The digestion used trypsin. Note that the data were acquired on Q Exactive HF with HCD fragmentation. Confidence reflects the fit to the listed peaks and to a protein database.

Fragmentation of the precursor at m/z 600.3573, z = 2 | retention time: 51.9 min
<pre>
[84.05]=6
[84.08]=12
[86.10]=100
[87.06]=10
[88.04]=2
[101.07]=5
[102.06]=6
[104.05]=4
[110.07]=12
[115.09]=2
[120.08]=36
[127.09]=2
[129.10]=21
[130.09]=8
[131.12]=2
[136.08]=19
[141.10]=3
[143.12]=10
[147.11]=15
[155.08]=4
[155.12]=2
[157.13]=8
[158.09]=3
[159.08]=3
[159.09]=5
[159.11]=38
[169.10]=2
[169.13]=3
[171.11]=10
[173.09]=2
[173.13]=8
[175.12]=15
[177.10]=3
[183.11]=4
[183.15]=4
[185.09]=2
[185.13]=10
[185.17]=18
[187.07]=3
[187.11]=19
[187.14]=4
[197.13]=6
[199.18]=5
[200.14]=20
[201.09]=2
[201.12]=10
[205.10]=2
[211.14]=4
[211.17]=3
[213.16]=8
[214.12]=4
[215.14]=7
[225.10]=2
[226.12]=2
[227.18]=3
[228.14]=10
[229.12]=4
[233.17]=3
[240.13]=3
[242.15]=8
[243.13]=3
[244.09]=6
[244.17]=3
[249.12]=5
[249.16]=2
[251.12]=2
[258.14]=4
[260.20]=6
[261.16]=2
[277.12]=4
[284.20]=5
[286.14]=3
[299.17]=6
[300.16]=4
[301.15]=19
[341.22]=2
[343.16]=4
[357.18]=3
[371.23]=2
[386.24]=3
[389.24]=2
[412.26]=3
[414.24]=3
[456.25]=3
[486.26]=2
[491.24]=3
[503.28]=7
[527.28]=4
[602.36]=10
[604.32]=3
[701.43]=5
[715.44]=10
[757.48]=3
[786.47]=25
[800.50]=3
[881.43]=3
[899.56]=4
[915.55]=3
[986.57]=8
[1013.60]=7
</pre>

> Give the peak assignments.
y1 +K at 147.11, y2 +L at 260.20, y3 +E at 389.24, y4 +N at 503.28, y5 +V at 602.36, y6 +L at 715.44, y7 +A at 786.47, y8 +I at 899.56, y9 +N at 1013.60, b2 +SV at 187.11, b3 +N at 301.15, b4 +I at 414.24, y1-H2O at 129.10, y1-NH3 at 130.09, y3-H2O at 371.23, y4-NH3 at 486.26, b2-H2O at 169.10, a2 at 159.11, a4 at 386.24, internal ALV at 284.20, internal NIA at 299.17, internal VNE at 343.16, internal NEL at 357.18, internal NIAL at 412.26, internal LVNE at 456.25, immonium E-H2O at 84.05, immonium K-NH3 at 84.08, immonium L/I at 86.10, immonium N at 87.06, immonium E at 102.06

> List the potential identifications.
SVNIALVNELK (prob. 99%)

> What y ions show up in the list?
y1, y2, y3, y4, y5, y6, y7, y8 and y9.

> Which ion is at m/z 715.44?
The identity of the m/z 715.44 peak is y6: the last 6 residues (LVNELK), charge 1+.

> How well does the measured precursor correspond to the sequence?
The deviation from the calculated m/z of 600.3533 is +6.6 ppm.

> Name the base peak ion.
Ion: immonium L/I. m/z: 86.10. Corresponds to the immonium ion of leucine or isoleucine.